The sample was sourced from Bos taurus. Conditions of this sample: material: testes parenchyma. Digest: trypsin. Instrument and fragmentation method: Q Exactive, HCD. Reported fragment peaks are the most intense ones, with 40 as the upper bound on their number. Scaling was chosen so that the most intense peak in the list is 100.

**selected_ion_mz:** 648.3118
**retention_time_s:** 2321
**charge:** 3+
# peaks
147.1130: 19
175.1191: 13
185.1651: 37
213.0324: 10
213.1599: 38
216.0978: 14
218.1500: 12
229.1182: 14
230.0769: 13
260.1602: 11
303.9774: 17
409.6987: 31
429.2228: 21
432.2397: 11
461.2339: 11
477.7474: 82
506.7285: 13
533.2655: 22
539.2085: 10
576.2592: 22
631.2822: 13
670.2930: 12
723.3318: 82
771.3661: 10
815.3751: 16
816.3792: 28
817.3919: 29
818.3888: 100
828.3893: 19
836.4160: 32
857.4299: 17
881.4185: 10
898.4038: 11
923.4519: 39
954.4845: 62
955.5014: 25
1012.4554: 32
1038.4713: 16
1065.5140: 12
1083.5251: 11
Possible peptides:
1. SQVHAM(ox)IDNIPNETETK (90%)
Calculated monoisotopic mass: 1941.9102 Da
Precursor error: +1.7 ppm
Matched intensity: 23%
Cleavages seen: 6 of 16
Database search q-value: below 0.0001
Protein: PWWP domain containing 3B (PWWP3B, E1BJ16)
Explained peaks:
| m/z | ion |
|---|---|
| 147.1130 | y(1) |
| 216.0978 | b(2) |
| 409.6987 | y(7)²⁺ |
| 506.7285 | b(9)²⁺ |
| 670.2930 | b(6) |
| 818.3888 | y(7) |
| 898.4038 | b(8) |
| 1012.4554 | b(9) |
Looks chimeric with: GSNDSIFDNEAK (2+, m/z 648.79): y(2) 218.1500, y(4) 461.2339, y(5) 576.2592, y(6) 723.3318, y(7) 836.4160, y(8) 923.4519, y(9) 1038.4713